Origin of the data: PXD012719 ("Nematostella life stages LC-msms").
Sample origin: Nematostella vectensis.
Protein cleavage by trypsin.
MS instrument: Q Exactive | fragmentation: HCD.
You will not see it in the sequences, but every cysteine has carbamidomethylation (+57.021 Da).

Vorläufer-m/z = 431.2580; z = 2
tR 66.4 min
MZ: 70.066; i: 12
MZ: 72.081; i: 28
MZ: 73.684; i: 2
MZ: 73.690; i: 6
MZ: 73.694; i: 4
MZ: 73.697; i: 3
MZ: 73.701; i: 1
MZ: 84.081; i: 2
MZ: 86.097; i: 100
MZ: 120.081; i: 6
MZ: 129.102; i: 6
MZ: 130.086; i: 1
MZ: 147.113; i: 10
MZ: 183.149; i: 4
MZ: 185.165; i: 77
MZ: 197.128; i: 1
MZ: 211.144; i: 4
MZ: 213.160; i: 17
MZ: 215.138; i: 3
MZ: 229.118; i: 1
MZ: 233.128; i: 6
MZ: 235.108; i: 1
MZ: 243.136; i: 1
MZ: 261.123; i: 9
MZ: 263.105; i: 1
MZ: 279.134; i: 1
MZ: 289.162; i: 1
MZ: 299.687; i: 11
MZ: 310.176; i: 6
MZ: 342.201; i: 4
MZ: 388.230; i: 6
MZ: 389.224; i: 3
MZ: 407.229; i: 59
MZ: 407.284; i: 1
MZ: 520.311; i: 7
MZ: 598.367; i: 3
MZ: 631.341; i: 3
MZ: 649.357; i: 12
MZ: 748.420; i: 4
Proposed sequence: LVEIPYK - 99%
Error: +0.8 ppm
Intensity explained: 88%
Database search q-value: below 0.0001
Protein: TCTP domain-containing protein (NEMVEDRAFT_v1g132059, A7SUA9)
Location: 38-44
Precursor neutral mass: 860.501 Da
Stretches of unproven order: none
Assigned peaks: imm. P at 70.066; imm. V at 72.081; imm. K-NH3 at 84.081; imm. L/I at 86.097; y1-H2O at 129.102; y1-NH3 at 130.086; y1 at 147.113; internal-IP-CO at 183.149; a2 at 185.165; internal-IP at 211.144; b2 at 213.160; internal-EI-CO at 215.138; internal-VE at 229.118; internal-PY-CO at 233.128; internal-EI at 243.136; internal-PY at 261.123; y2 at 310.176; b3 at 342.201; y3 at 407.229; y4 at 520.311; y5-H2O at 631.341; y5 at 649.357; y6 at 748.420